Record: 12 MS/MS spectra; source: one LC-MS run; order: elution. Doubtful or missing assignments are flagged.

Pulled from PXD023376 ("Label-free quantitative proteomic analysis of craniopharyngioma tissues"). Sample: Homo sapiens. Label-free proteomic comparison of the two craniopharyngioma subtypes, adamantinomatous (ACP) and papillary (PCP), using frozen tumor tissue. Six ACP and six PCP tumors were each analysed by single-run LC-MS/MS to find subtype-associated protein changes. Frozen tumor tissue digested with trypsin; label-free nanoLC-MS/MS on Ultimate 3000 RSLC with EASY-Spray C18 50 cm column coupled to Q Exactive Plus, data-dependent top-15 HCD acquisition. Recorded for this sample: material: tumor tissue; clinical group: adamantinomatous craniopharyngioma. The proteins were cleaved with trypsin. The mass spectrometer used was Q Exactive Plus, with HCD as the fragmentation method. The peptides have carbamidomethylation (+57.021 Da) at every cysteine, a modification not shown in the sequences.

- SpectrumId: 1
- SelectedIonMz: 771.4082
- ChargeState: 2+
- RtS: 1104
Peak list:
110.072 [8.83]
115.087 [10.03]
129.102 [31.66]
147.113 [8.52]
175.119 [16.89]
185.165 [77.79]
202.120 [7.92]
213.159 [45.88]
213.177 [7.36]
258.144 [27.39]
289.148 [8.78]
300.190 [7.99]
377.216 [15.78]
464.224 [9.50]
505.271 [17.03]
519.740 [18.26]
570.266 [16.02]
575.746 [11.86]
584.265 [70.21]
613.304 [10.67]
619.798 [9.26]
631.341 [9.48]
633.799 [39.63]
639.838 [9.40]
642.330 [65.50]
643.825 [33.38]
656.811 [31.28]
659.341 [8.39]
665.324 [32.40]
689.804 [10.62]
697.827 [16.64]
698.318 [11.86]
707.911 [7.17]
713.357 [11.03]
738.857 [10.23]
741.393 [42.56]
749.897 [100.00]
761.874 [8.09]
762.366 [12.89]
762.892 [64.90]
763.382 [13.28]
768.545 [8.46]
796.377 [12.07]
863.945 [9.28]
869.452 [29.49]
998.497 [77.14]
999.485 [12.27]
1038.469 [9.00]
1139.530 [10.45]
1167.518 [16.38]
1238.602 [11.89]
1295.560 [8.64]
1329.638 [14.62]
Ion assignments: y1+ +R 175.119, y3+ +TT 377.216, y4+ +Q 505.271, y5+ +H 642.330, y6+ +V 741.393, y8+ +EQ[Deamidated] 999.485, y11+ +SSR 1329.638, y11++ 665.324, b2+ +VI 213.159, b3+ +S 300.190, y10-NH3++ 613.304, y11-NH3++ 656.811, y12-NH3++ 713.357, a2+ 185.165, precursor-NH3++ 762.892, immonium H 110.072
Match: VISSREQ[Deamidated]VHQTTR [70%] or VISSREQVHQTTR via the M+1 peak [20%]
Either deamidation, or the instrument picked a heavier isotope.
Neutral mass: 1540.802 Da

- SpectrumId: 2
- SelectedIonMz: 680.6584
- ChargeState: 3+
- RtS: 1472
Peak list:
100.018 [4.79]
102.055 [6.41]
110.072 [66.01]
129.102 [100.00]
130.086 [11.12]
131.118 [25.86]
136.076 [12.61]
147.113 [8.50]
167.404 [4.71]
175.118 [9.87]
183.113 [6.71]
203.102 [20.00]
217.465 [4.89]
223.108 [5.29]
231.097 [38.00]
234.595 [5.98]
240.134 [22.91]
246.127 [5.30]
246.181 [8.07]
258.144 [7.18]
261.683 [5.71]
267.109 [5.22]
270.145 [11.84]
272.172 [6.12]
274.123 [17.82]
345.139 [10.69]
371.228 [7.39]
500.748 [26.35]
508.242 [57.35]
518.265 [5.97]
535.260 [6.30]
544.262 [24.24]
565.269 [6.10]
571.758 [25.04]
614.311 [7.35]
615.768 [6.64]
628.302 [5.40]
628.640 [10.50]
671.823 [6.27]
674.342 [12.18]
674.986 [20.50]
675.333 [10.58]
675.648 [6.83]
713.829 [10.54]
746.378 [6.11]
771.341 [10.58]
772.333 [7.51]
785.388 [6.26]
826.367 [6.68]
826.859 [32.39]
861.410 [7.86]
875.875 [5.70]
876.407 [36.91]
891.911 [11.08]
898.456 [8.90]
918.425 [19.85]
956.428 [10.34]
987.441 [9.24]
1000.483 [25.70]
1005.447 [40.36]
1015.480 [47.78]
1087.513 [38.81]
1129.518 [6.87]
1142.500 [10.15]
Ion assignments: y1+ +R 175.118, y2+ +P 272.172, y6+ 674.342, y8+ +SD 876.407, y9+ +E 1005.447, y10+ +H 1142.500, y10++ 571.758, y11++ +L 628.302, y13++ +GN 713.829, y14++ +N[Deamidated] 771.341, y16++ +IQ 891.911, y17++ +E 956.428, b2+ +KE 258.144, b3+ +I 371.228, b5+ +QN[Deamidated] 614.311, b7+ +GN 785.388, b8+ +L 898.456, b9++ +H 518.265, y7-NH3+ 772.333, y9-H2O+ 987.441, b2-H2O+ 240.134, b15-H2O++ 826.367, b15-NH3++ 826.859, precursor-NH3+++ 674.986, immonium E 102.055, immonium H 110.072
Match: KEIQN[Deamidated]GNLHESDSESVPR [98%]
Molecular formula: C83H134N26O34
Theoretical neutral mass: 2038.9556 Da
Bonds covered: 12 of 17
Neutral mass: 2038.953 Da

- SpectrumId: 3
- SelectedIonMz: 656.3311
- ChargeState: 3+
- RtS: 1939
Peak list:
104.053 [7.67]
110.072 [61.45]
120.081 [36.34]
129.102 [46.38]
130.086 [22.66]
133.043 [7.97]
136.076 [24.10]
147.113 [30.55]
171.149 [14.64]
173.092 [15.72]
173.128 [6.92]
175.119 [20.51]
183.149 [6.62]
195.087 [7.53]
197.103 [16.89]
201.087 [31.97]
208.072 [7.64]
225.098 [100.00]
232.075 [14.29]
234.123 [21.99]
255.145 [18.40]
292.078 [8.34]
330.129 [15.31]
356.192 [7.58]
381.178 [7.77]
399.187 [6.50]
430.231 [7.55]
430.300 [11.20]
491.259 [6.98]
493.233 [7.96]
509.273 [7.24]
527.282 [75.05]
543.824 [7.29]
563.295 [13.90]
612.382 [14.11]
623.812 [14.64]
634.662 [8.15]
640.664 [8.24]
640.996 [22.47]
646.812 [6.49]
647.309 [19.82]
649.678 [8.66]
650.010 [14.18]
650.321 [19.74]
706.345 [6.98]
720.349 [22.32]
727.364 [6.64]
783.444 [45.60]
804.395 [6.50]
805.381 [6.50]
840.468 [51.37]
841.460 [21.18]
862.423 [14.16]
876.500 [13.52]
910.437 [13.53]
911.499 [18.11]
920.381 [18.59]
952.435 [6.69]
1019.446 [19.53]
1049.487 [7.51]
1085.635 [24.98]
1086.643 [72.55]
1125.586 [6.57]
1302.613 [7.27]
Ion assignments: y1+ +K 147.113, y4+ +PGE 430.231, y5+ +P 527.282, y9++ 491.259, b6+ 727.364, b8++ +EE 493.233, b11+ +GFL 1302.613, b12++ +H 720.349, b16++ 910.437, y1-H2O+ 129.102, y1-NH3+ 130.086, y5-H2O+ 509.273, y6-NH3+ 647.309, precursor-NH3+++ 650.321, int PPGE 381.178, immonium H 110.072, immonium F 120.081
Match: KERPTDEEGFLHPPGEK via the M+1 peak [80%]
Neutral mass: 1965.971 Da (M+1 peak)

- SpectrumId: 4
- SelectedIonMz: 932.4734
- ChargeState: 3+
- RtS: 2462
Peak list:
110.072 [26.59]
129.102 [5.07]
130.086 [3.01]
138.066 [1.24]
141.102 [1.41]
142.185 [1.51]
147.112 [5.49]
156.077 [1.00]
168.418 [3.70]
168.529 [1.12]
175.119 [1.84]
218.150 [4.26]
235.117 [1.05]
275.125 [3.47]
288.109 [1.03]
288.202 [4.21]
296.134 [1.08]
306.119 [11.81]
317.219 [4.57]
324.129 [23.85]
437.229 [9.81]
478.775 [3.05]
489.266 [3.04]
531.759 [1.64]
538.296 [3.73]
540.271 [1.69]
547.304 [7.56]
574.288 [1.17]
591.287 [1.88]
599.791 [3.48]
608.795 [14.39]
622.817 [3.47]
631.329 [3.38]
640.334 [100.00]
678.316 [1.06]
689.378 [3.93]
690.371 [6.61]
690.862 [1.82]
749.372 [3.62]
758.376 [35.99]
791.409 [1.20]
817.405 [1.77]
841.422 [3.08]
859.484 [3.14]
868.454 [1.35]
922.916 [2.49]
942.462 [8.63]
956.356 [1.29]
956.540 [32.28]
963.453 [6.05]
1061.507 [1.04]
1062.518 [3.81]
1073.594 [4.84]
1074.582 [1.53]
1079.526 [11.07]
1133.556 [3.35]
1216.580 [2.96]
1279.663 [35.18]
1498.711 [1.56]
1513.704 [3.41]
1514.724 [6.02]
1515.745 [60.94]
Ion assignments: no assignments
Match: no peptide assigned
Neutral mass: 2794.398 Da

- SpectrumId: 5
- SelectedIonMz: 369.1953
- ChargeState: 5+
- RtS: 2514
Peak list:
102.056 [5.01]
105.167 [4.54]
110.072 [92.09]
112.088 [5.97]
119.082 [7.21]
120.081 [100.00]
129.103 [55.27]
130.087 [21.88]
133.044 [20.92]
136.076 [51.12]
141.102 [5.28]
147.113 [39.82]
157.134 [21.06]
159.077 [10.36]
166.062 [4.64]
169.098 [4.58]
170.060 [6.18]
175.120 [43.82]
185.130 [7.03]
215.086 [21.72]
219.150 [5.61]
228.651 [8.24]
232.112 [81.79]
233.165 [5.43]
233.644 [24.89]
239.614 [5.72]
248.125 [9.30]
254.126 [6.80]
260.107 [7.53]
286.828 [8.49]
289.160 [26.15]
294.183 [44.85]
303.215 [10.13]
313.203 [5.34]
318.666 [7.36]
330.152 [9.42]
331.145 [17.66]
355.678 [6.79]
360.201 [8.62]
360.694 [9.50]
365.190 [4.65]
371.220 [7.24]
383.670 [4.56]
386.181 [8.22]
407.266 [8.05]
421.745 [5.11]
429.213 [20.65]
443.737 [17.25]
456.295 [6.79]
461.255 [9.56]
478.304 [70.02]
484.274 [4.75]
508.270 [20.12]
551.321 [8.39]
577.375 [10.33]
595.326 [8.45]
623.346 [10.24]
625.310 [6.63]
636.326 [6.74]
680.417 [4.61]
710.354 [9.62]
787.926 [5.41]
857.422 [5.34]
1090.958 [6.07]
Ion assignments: y1+ +R 175.120, y2+ +K 303.215, y3++ +Y 233.644, y4+ +E 595.326, y5+ +D 710.354, y5++ 355.678, y6+ +F 857.422, y6++ 429.213, y8+++ +HV 365.190, b3+ +NRN[Deamidated] 386.181, b5+ +HL 636.326, b5++ 318.666, b7++ +LH 443.737, y4-H2O++ 289.160, b2-NH3+ 254.126, b8-H2O++ 484.274, immonium E 102.056, immonium H 110.072, immonium R-NH3 112.088, immonium F 120.081, immonium Y 136.076
Match: NRN[Deamidated]HLLHVFDEYKR [60%] or N[Deamidated]RNHLLHVFDEYKR [35%] or NR[Deamidated]NHLLHVFDEYKR [5%]
The peaks do not settle the modification site.
Neutral mass: 1840.940 Da

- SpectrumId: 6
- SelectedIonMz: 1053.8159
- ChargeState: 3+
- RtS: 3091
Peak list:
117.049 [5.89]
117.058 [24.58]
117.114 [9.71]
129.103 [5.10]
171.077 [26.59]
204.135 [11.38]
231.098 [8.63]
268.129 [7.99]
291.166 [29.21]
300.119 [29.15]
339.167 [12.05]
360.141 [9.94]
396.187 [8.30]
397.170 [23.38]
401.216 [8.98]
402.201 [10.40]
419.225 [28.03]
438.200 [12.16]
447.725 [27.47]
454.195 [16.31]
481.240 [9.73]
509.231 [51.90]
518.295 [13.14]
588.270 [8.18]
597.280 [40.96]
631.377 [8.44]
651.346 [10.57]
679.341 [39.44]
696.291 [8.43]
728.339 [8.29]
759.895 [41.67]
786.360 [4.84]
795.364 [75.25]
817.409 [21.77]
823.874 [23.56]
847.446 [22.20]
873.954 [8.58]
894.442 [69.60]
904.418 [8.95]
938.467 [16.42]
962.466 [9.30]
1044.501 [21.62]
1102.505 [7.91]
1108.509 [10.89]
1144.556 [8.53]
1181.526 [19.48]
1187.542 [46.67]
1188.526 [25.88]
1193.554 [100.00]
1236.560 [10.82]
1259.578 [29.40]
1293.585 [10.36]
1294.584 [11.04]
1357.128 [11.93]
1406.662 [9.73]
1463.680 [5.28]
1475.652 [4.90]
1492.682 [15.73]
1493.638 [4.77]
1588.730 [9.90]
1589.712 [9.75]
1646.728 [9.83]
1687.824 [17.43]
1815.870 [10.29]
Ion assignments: y2+ +GK 204.135, b13+ 1589.712, b13++ 795.364, b14+ +G 1646.728, b14++ 823.874, y1-H2O+ 129.103, y10-NH3+ 1294.584, b10-NH3+ 1187.542, b13-H2O++ 786.360
Match: VTQNAQRQYDHTM[Oxidation]GLSCFRICHYAGK via the M+2 peak [50%]
Neutral mass: 3158.426 Da (M+2 peak)

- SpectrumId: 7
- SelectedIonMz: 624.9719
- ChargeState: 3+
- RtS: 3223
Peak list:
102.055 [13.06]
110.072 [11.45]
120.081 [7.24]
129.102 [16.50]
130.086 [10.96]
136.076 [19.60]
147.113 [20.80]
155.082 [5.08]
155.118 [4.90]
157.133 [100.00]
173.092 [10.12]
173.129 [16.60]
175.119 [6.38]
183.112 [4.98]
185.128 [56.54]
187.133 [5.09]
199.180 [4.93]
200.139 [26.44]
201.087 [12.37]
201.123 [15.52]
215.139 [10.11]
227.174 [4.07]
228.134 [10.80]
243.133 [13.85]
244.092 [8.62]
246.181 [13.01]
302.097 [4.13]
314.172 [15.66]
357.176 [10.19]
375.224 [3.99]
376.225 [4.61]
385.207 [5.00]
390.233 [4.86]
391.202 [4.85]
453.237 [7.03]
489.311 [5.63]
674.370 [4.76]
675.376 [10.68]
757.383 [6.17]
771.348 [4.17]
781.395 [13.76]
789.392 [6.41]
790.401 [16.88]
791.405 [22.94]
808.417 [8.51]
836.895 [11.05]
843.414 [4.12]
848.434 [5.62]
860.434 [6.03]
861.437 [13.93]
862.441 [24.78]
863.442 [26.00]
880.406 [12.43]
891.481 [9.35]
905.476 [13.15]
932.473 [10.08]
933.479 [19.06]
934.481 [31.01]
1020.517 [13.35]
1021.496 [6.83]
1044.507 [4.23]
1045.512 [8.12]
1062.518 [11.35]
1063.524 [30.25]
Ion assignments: y1+ +K 147.113, y2+ +V 246.181, y4+ +GS 390.233, y8+ 808.417, y9+ +P 905.476, y9++ 453.237, y16++ 836.895, y17++ +S 880.406, b2+ +LS 201.123, y1-H2O+ 129.102, y1-NH3+ 130.086, y8-H2O+ 790.401, y8-NH3+ 791.405, y15-H2O++ 771.348, b2-H2O+ 183.112, a2+ 173.129, int EGD 302.097, immonium E 102.055, immonium H 110.072, immonium Y 136.076
Match: LSLEGDHS[Formyl]TPPSAYGSVK [25%] or LSLEGDHST[Formyl]PPSAYGSVK [10%]
The peaks do not settle the modification site.
Neutral mass: 1871.894 Da

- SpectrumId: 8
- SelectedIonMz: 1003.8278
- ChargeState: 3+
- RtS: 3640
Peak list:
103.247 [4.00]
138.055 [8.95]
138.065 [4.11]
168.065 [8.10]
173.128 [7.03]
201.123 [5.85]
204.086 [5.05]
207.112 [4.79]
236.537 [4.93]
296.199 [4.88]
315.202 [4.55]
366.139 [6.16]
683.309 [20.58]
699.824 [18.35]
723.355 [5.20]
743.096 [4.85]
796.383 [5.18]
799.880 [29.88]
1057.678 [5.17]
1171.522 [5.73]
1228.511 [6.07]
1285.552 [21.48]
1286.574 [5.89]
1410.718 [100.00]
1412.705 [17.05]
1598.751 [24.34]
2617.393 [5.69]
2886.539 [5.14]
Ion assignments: y15+ 1598.751, y15++ 799.880, b14+ 1410.718, int SI-CO 173.128, int SI 201.123
Match: MGPGIGAILERSIDMDRGFLSGPMGSGMR via the M+1 peak [40%]
Neutral mass: 3008.462 Da (M+1 peak)

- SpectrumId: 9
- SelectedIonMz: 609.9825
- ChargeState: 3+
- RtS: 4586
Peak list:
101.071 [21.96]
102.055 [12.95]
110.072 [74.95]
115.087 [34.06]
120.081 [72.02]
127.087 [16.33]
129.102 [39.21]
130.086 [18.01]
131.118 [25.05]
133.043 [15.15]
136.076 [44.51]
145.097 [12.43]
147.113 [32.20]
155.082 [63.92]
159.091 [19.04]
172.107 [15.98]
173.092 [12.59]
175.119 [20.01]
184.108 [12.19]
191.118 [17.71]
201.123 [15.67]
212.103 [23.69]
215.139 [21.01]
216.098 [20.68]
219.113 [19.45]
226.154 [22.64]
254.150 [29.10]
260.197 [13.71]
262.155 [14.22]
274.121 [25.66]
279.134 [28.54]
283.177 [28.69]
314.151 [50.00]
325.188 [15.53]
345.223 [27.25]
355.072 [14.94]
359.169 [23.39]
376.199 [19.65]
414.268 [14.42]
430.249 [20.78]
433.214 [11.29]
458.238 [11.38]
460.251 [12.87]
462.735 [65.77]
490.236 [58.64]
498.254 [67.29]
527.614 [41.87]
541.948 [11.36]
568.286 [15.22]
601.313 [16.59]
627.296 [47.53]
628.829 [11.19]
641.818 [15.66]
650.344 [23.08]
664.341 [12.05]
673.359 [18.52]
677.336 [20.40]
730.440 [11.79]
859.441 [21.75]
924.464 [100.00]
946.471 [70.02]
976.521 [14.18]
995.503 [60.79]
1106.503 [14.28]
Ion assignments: y1+ +R 175.119, y5+ 433.214, y6+ +G 490.236, y7+ +H 627.296, y7++ 314.151, y10+ +PSI 924.464, y10++ 462.735, y11+ +A 995.503, y11++ 498.254, y17+++ 541.948, b4+ 359.169, b5+ +V 458.238, y12-NH3++ 568.286, y13-NH3++ 641.818, y14-NH3++ 677.336, int GP-CO 127.087, int GP 155.082, int AF-CO 191.118, int SI 201.123, int GPG 212.103, int AF 219.113, int PGV 254.150, int PGVA 325.188, int AFR[Deamidated] 376.199, immonium H 110.072, immonium F 120.081
Match: FGPGVAFR[Deamidated]APSIHGGSGGR [90%]
Molecular formula: C81H122N26O23
Theoretical neutral mass: 1826.9176 Da
Bonds covered: 9 of 18
Neutral mass: 1826.926 Da

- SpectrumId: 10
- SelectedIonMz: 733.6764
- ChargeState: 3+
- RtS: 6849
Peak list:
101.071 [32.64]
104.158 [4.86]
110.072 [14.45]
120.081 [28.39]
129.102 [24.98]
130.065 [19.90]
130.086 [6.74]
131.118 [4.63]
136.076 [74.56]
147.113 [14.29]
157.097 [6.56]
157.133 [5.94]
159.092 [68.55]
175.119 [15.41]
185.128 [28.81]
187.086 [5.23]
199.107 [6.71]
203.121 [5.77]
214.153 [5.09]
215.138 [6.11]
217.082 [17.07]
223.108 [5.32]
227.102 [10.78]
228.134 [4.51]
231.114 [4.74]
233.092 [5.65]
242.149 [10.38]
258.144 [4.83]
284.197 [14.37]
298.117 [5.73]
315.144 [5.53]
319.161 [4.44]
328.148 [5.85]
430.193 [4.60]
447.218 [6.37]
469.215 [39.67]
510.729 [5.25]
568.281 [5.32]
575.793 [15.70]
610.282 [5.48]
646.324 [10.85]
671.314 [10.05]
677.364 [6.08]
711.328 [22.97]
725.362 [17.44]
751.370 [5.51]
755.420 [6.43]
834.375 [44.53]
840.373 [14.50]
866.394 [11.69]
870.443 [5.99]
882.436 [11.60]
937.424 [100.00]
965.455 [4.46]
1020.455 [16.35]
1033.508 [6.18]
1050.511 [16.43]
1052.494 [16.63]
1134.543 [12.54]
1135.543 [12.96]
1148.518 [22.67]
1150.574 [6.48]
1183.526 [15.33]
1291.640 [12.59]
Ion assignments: no assignments
Match: no reliable match
Neutral mass: 2198.007 Da

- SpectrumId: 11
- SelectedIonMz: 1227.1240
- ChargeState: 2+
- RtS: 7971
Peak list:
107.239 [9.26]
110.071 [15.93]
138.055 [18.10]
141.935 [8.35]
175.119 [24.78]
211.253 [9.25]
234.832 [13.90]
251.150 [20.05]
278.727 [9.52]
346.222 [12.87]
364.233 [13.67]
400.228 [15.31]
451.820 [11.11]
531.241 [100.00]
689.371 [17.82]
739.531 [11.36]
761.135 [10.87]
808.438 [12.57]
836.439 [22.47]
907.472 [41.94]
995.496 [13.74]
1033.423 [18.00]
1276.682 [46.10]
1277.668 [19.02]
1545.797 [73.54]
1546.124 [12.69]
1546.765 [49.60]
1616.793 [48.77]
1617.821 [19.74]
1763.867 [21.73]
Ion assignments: y1+ +R 175.119, y3+ +PQ 400.228, y11+ 1276.682, y14+ +PGD 1545.797, y15+ +A 1616.793, y16+ +F 1763.867, b2+ +HL 251.150, b3+ +I 364.233, b6+ +STH 689.371, b7+ +F 836.439, b8+ +A 907.472, b3-H2O+ 346.222, immonium H 110.071
Match: HLISTHFAPGDFQGFALVNPQR via the M+1 peak [70%] or HLISTHFAPGDFQGFALVN[Deamidated]PQR [10%]
Neutral mass: 2452.233 Da (M+1 peak)

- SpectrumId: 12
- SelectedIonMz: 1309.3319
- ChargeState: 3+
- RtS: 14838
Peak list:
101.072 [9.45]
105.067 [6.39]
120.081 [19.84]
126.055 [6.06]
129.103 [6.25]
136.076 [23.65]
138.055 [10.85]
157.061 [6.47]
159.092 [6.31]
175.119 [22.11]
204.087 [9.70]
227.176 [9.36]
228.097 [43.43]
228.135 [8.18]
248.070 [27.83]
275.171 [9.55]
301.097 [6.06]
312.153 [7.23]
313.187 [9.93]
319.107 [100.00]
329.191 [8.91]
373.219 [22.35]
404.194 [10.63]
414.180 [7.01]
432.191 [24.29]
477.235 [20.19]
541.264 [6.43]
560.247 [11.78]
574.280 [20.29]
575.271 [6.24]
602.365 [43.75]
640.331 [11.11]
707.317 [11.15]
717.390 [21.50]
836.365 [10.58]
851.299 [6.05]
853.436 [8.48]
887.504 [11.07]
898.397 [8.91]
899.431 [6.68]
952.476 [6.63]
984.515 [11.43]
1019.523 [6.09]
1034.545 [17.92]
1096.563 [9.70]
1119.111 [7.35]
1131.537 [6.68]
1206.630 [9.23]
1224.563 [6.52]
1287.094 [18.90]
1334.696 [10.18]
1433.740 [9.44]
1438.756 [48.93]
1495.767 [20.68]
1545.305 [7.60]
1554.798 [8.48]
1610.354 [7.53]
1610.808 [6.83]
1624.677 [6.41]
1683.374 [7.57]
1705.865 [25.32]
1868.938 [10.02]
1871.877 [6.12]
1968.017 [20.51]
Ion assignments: y1+ +R 175.119, y3+ +PT 373.219, y5+ +TK 602.365, y6+ +D 717.390, y8+ +GL 887.504, y9+ +F 1034.545, y11+ +TA 1206.630, y12+ +Q 1334.696, y16+ 1705.865, y16++ 853.436, y17+ +Y 1868.938, y18+ +V 1968.017, y18++ 984.515, y21++ +GLV 1119.111, y27++ 1438.756, y28++ +N 1495.767, y29++ +V 1545.305, y31++ +FE 1683.374, b2+ +SC 248.070, b3+ +A 319.107, b4+ +L 432.191, b5+ +Q 560.247, b6+ +F 707.317, b7+ +E 836.365, b3-H2O+ 301.097, b4-H2O+ 414.180, a4+ 404.194, int QV 228.135, int PDV 312.153, int ALQ 313.187, int PDVTQ 541.264, int PDVTQV 640.331, immonium Q 101.072, immonium F 120.081, immonium Y 136.076
Match: SCALQFEVNPDVTQVGLVVYGSQVQTAFGLDTKPTR via the M+1 peak [99%]
Molecular formula: C173H274N46O56S
Theoretical neutral mass: 3923.9728 Da
Bonds covered: 20 of 35
Neutral mass: 3924.974 Da (M+1 peak)